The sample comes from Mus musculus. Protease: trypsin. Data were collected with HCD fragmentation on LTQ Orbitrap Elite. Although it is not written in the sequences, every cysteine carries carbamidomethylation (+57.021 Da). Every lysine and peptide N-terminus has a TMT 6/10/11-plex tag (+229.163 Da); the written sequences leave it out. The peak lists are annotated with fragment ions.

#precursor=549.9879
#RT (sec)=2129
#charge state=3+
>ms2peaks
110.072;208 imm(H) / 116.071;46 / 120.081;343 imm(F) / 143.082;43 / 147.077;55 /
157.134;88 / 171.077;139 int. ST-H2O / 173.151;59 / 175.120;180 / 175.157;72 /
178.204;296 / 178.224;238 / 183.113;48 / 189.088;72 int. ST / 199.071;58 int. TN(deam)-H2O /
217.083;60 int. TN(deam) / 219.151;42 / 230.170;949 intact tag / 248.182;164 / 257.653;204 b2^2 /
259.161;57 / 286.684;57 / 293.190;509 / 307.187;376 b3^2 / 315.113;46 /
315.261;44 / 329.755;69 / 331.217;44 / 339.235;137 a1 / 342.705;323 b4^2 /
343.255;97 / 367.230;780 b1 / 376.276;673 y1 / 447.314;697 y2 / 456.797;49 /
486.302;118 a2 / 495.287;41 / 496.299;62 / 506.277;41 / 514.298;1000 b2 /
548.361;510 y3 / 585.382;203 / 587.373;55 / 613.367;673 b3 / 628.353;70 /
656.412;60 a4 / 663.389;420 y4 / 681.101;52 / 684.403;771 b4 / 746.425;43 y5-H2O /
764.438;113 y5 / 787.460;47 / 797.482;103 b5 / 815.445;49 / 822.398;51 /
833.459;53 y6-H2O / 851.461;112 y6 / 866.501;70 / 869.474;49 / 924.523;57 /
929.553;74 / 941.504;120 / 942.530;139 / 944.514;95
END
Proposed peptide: HFVALSTN(deam)TAK
Confidence in the match: confident
Modified residues: deamidation on N8 | Elemental formula: C69[13C]8H124N16[15N]2O21 | Bond coverage: 10 of 10 | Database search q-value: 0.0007